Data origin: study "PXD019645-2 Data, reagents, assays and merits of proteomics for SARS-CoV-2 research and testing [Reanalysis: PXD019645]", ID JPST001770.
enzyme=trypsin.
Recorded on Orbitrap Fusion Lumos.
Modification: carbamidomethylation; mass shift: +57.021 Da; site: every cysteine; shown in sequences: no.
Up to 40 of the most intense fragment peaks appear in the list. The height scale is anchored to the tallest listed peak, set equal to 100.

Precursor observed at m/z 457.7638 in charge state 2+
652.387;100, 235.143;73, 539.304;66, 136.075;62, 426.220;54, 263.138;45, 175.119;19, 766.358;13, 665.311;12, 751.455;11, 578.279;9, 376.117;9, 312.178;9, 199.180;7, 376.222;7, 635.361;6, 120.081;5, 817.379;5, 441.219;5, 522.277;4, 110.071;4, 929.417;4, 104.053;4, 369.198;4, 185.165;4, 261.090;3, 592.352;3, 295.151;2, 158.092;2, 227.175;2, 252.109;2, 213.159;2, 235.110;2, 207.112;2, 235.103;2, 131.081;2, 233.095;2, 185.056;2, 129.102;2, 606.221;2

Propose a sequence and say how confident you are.
1. YVILGGHR | very high, 99%

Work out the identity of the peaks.
652.387 -> y6; 235.143 -> a2; 539.304 -> y5; 136.075 -> imm(Y); 426.220 -> y4; 263.138 -> b2; 175.119 -> y1; 751.455 -> y7; 312.178 -> y2; 199.180 -> int IL-28; 376.222 -> b3; 635.361 -> y6-17; 522.277 -> y5-17; 110.071 -> imm(H); 369.198 -> y3; 185.165 -> int VI-28; 295.151 -> y2-17; 158.092 -> y1-17; 227.175 -> int IL; 252.109 -> int GGH; 213.159 -> int VI